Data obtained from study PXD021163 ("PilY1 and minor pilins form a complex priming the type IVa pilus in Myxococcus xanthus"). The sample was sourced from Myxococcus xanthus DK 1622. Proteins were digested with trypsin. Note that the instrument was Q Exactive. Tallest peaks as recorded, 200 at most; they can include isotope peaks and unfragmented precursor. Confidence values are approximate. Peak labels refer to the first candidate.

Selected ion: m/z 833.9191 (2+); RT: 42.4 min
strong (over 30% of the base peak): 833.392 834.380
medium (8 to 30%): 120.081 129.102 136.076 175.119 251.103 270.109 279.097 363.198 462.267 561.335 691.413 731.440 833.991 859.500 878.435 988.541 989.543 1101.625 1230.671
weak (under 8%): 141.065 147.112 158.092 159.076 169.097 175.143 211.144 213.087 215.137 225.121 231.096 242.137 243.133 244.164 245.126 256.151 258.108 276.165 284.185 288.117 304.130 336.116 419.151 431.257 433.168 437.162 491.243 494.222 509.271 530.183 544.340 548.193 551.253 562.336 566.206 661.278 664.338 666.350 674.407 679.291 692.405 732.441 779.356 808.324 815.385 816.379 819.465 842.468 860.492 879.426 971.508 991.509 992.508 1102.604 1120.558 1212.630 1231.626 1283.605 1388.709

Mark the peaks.
988.541 (y9) | 859.500 (y8) | 1101.625 (y10) | 731.440 (y7) | 251.103 (a2) | 363.198 (y3) | 561.335 (y5) | 462.267 (y4) | 279.097 (b2) | 1230.671 (y11) | 989.543 (y9 isotope) | 175.119 (y1) | 136.076 (immonium Y) | 270.109 (internal GTE-18) | 336.116 (b3) | 548.193 (b5-18) | 437.162 (b4) | 231.096 (internal TE) | 159.076 (internal GT) | 419.151 (b4-18) | 566.206 (b5) | 243.133 (internal EL) | 215.137 (internal EL-28) | 276.165 (y2) | 679.291 (b6) | 732.441 (y7 isotope) | 562.336 (y5 isotope) | 288.117 (internal GTE) | 971.508 (y9-17) | 661.278 (b6-18) | 842.468 (y8-17) | 258.108 (internal EQ) | 158.092 (y1-17) | 808.324 (b7) | 225.121 (internal EL-18) | 141.065 (internal GT-18) | 213.087 (internal TE-18)

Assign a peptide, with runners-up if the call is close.
DYGTELEQGIVVSTR
ID confidence: 99%

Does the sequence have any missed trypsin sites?
Missed sites: 0.

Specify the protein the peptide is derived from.
OmpA domain protein (MXAN_6246, Q1CYZ8), residues 229 to 243.